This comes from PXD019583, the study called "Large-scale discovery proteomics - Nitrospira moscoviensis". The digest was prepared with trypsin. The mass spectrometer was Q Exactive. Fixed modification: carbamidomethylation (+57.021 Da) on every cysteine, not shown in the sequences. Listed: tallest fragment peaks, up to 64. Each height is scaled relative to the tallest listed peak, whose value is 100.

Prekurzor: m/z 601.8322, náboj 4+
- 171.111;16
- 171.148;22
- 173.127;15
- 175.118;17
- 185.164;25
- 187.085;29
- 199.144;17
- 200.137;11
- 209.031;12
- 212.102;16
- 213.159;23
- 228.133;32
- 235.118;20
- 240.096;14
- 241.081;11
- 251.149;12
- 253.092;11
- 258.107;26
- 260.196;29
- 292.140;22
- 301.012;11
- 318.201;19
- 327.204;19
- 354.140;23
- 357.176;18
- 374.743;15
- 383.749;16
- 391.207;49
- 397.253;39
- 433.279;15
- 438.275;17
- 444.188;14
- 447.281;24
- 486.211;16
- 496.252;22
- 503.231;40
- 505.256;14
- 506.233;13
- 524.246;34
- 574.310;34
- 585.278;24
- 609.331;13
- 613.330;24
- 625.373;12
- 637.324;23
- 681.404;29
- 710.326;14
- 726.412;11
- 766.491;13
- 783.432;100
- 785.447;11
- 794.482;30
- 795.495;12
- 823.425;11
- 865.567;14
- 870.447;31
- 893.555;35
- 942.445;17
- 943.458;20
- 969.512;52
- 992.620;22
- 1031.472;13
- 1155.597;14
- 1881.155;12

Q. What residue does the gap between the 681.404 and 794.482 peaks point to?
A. It works out to 113.078, which fits leucine or isoleucine (L/I) (residue mass 113.084).

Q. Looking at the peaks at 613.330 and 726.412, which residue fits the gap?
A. Peak-to-peak difference 113.082; matches leucine or isoleucine (L/I), residue mass 113.084.

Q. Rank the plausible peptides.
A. EKRPAVIVVQEWWGLTDHIK 99%

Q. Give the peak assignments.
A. y(2) (260.20) | internal VVQ (327.20) | internal TDH (354.14) | internal VQE (357.18) | y(3) (397.25) | b(8)-H2O++ (438.28) | internal QEW (444.19) | b(8)++ (447.28) | y(5) (613.33) | b(11)++ (625.37) | b(6) (681.40) | y(6) (726.41) | a(7) (766.49) | y(7) (783.43) | b(7) (794.48) | b(8) (893.56) | y(8) (969.51) | b(9) (992.62) | y(9) (1155.60)